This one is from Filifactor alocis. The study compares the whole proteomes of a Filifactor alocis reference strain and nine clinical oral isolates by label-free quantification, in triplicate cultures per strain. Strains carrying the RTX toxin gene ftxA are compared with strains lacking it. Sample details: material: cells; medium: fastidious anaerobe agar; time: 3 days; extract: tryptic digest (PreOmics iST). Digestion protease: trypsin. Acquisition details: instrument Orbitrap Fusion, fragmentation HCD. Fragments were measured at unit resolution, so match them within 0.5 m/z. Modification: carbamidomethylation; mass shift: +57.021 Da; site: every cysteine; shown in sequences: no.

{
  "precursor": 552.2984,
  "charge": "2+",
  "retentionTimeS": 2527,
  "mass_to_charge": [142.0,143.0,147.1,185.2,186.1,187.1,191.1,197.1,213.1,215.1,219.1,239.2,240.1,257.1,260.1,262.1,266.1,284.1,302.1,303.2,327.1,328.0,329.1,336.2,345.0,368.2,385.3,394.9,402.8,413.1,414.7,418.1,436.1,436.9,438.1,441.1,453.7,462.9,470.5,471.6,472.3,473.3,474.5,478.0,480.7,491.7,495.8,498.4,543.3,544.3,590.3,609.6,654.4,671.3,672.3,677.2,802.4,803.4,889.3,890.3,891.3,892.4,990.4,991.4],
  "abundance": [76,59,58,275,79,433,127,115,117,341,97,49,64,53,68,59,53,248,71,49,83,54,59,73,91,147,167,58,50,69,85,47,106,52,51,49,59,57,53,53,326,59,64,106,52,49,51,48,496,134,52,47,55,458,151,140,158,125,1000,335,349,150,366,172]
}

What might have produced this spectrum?
1) ITSMQASPIR, 99%

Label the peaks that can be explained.
* 187.1 = a2
* 197.1 = b2-18
* 215.1 = b2
* 284.1 = b3-18
* 302.1 = b3
* 327.1 = y6-18^2
* 336.2 = y6^2
* 368.2 = y3-17
* 385.3 = y3
* 436.1 = y8-18^2
* 472.3 = y4
* 473.3 = y4 isotope
* 495.8 = y9^2
* 654.4 = y6-17
* 671.3 = y6
* 672.3 = y6 isotope
* 802.4 = y7
* 889.3 = y8
* 890.3 = y8 isotope
* 990.4 = y9
* 991.4 = y9 isotope

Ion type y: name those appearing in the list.
y3, y4, y6, y7, y8 and y9.

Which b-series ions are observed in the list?
b2 and b3.

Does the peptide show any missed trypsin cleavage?
The peptide contains none.